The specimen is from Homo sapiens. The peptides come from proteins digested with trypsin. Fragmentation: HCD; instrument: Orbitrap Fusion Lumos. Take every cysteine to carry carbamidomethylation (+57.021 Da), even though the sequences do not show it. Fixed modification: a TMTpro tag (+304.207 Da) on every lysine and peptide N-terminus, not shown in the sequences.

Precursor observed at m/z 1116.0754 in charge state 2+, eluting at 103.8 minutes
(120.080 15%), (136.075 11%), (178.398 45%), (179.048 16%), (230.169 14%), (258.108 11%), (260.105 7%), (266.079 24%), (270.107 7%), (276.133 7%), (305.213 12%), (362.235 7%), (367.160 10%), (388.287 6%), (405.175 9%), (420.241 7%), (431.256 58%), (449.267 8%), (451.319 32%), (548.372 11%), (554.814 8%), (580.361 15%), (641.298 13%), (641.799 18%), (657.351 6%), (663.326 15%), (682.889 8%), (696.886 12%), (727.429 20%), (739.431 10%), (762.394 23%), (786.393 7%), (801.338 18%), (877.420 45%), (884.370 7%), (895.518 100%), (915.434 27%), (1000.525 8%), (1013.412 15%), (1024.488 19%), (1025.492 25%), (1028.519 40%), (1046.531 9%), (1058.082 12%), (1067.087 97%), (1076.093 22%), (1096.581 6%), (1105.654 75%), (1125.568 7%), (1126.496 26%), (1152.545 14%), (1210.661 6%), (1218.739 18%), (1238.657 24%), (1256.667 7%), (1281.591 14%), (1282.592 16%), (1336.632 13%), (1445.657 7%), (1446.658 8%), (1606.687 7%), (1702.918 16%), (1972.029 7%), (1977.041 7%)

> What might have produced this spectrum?
GS(ph)PEEELPLPAFEK (99%)

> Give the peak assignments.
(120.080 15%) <imm(F)>, (136.075 11%) <?>, (178.398 45%) <?>, (179.048 16%) <?>, (230.169 14%) <?>, (258.108 11%) <?>, (260.105 7%) <?>, (266.079 24%) <?>, (270.107 7%) <?>, (276.133 7%) <?>, (305.213 12%) <tag ion>, (362.235 7%) <b1>, (367.160 10%) <?>, (388.287 6%) <?>, (405.175 9%) <?>, (420.241 7%) <?>, (431.256 58%) <b2-H3PO4>, (449.267 8%) <?>, (451.319 32%) <y1>, (548.372 11%) <?>, (554.814 8%) <?>, (580.361 15%) <y2>, (641.298 13%) <?>, (641.799 18%) <?>, (657.351 6%) <b4-H3PO4>, (663.326 15%) <?>, (682.889 8%) <?>, (696.886 12%) <?>, (727.429 20%) <y3>, (739.431 10%) <?>, (762.394 23%) <?>, (786.393 7%) <b5-H3PO4>, (801.338 18%) <?>, (877.420 45%) <?>, (884.370 7%) <b5>, (895.518 100%) <y5>, (915.434 27%) <b6-H3PO4>, (1000.525 8%) <?>, (1013.412 15%) <b6>, (1024.488 19%) <?>, (1025.492 25%) <?>, (1028.519 40%) <b7-H3PO4>, (1046.531 9%) <?>, (1058.082 12%) <?>, (1067.087 97%) <parent-H3PO4++>, (1076.093 22%) <?>, (1096.581 6%) <?>, (1105.654 75%) <y7>, (1125.568 7%) <b8-H3PO4>, (1126.496 26%) <b7>, (1152.545 14%) <?>, (1210.661 6%) <?>, (1218.739 18%) <y8>, (1238.657 24%) <b9-H3PO4>, (1256.667 7%) <?>, (1281.591 14%) <?>, (1282.592 16%) <?>, (1336.632 13%) <b9>, (1445.657 7%) <?>, (1446.658 8%) <?>, (1606.687 7%) <?>, (1702.918 16%) <y12>, (1972.029 7%) <?>, (1977.041 7%) <?>

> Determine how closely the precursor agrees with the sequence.
The computed m/z is 1116.0783; the error is therefore -2.6 ppm.